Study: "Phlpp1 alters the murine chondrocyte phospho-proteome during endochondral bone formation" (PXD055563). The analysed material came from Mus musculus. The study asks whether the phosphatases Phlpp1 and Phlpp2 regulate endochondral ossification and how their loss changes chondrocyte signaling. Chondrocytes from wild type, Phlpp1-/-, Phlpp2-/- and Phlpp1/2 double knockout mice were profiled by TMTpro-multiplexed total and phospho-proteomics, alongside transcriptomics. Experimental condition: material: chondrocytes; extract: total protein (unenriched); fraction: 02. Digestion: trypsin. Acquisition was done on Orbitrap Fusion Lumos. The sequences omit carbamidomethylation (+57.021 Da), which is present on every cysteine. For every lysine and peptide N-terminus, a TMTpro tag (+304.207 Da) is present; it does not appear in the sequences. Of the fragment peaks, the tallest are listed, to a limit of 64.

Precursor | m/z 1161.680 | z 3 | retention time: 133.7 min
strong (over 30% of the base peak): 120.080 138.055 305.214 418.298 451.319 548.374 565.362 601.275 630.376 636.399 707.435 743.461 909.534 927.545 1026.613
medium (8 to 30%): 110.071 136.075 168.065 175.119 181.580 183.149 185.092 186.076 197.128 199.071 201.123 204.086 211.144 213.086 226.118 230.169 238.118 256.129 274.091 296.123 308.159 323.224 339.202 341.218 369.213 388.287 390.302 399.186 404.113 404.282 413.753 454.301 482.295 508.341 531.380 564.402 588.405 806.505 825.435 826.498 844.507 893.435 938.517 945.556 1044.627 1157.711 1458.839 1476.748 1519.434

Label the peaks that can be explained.
m/z 451.319: y1 +K
m/z 508.341: y2 +G
m/z 565.362: y3 +G
m/z 636.399: y4 +A
m/z 707.435: y5 +A
m/z 806.505: y6 +V
m/z 418.298: b1 +L
m/z 630.376: b3 +PD
m/z 743.461: b4 +L
m/z 844.507: b5 +T
m/z 945.556: b6 +T
m/z 1044.627: b7 +V
m/z 1157.711: b8 +I
m/z 1458.839: b11 +SVD
m/z 826.498: b5-18
m/z 927.545: b6-18
m/z 1026.613: b7-18
m/z 390.302: a1
m/z 183.149: internal PL-28
m/z 185.092: internal PD-28
m/z 201.123: internal TV
m/z 211.144: internal PL
m/z 213.086: internal PD
m/z 238.118: internal PGT-18
m/z 256.129: internal PGT
m/z 369.213: internal LPGT
m/z 482.295: internal PGTLL
m/z 305.214: cleaved tag

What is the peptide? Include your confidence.
1) LPDLTTVISVDAPLPGTLLLDDIVAAGGK - 0.99

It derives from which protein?
Medium-chain acyl-CoA ligase ACSF2, mitochondrial (Acsf2, Q8VCW8), residues 210 to 238.